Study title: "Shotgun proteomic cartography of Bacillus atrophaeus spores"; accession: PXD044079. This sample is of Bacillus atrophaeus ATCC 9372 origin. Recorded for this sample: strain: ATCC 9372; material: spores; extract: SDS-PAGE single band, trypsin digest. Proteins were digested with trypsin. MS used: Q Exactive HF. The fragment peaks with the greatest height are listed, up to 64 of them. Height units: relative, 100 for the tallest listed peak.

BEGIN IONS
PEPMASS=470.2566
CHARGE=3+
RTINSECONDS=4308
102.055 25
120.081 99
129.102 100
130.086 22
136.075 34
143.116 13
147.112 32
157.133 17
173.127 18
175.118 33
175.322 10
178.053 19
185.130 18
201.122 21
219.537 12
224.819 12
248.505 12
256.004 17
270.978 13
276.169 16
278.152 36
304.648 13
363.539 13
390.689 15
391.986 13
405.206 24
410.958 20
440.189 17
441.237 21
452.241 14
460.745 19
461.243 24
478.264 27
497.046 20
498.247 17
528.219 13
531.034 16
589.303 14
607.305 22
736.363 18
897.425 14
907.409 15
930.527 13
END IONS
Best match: FKLLNGEETVMK
Probability: 99%
PTMs: none
Elemental formula: C63H105N15O19S
Precursor mass error: +3.4 ppm
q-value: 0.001
Species: Bacillus atrophaeus
Measured neutral mass: 1407.748 Da
Explained peaks: y1 at 147.112, y2 at 278.152, y4 at 478.264, y5 at 607.305, y6 at 736.363, y8 at 907.409, b2 at 276.169, y1-H2O at 129.102, y1-NH3 at 130.086, y4-NH3 at 461.243, y5-H2O at 589.303, E immonium at 102.055, F immonium at 120.081